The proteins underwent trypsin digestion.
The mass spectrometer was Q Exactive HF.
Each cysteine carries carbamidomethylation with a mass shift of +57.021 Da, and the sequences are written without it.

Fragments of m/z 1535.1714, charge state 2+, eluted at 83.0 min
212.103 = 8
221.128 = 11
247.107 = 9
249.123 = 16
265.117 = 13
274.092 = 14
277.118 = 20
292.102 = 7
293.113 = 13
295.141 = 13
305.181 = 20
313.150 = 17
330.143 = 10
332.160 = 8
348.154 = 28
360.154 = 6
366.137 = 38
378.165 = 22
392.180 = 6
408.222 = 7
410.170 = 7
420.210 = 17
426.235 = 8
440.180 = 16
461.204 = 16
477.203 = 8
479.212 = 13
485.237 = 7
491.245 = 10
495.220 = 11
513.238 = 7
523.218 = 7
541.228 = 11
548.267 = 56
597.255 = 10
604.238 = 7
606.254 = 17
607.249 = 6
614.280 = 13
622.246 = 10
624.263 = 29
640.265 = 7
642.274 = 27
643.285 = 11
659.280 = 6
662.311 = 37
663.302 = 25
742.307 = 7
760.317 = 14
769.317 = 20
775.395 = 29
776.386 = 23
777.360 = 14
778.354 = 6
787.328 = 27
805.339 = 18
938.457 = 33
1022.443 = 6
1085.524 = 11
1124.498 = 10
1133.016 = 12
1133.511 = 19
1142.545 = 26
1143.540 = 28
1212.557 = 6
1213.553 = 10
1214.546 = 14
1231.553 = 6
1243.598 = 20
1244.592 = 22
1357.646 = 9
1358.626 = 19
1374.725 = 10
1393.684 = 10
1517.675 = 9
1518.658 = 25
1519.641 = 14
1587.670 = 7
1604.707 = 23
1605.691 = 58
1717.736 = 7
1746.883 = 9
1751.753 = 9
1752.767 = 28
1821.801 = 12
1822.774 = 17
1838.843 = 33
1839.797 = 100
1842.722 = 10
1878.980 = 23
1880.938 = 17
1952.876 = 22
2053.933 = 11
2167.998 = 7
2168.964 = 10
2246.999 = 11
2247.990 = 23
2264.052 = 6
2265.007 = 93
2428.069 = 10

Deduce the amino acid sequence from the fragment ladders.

The 2+ precursor ion, m/z 1535.1714, has neutral mass 3068.328 Da.

y ions in order from the C-terminus, measured from water plus a proton (19.018):
y? 305.181: +286.163 = an unresolved gap
y? 420.210: +115.029 = D
y? 491.245: +71.035 = A
y? 548.267: +57.022 = G
y? 662.311: +114.044 = N
y? 775.395: +113.084 = L/I
y? 938.457: +163.062 = Y
y? 1085.524: +147.067 = F
y? 1142.545: +57.021 = G
y? 1243.598: +101.053 = T
y? 1358.626: +115.028 = tentatively D
y? 1518.658: +160.032 = C(+57.02)
y? 1605.691: +87.033 = S
y? 1752.767: +147.076 = F
y? 1839.797: +87.030 = S
y? 1952.876: +113.079 = L/I
y? 2053.933: +101.057 = T
Taking the last y ion from MH+ leaves 1015.40 = an unresolved gap

b ions read from the N-terminal end; the starting point is a proton (1.007):
b2 265.117: +264.110 = a gap (could be T + Y, in either order)
b4 513.238: +248.121 = a gap (could be F + T, in either order)
b5 642.274: +129.036 = E
b6 805.339: +163.065 = Y

b 805.339 plus y 2053.933 differs from the neutral mass plus two protons by 211.07 = an unresolved gap

That gives [264.110][248.121]EY[211.07]TLSFSC[115.028]TGFYLNGAD[286.163]; these steps do not settle the rest. Mass does not tell L from I, so L stands for either.

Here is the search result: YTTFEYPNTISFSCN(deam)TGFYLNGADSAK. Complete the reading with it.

- YT: calculated 264.111, observed 264.110
- TF: calculated 248.116, observed 248.121
- PN: calculated 211.096, observed 211.07
- N(deam): calculated 115.027, observed 115.028
- SAK: calculated 286.164, observed 286.163
Its calculated mass is 3068.339 Da, and the precursor gives 3068.328.

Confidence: probable
Assignments: internal PN 212.103; internal TF-CO 221.128; b2-H2O 247.107; internal TF 249.123; b2 265.117; internal FE 277.118; internal EY 293.113; internal PNT-H2O 295.141; y3 305.181; internal PNT 313.150; b3-H2O 348.154; internal TFE-H2O 360.154; internal TFE 378.165; y4 420.210; internal PNTI 426.235; internal FEY 440.180; internal TTFE 479.212; a4 485.237; y5 491.245; b4-H2O 495.220; b4 513.238; internal TFEY 541.228; y6 548.267; a5 614.280; b5-H2O 624.263; b5 642.274; y7 662.311; y8 775.395; b6-H2O 787.328; b6 805.339; y9 938.457; y10 1085.524; y21-NH3(2+) 1124.498; y21(2+) 1133.016; y21(2+) iso1 1133.511; y11 1142.545; y11 iso1 1143.540; b10-H2O 1212.557; b10-NH3 1213.553; y22(2+) 1214.546; y12 1243.598; y12 iso1 1244.592; y13 1358.626; y14 1518.658; y15-H2O 1587.670; y15 1605.691; y16 1752.767; y17-H2O 1821.801; y17-NH3 1822.774; y17 1839.797; y18 1952.876; y19 2053.933; y20 2167.998; y21-H2O 2246.999; y21-NH3 2247.990; y21 2265.007; y22 2428.069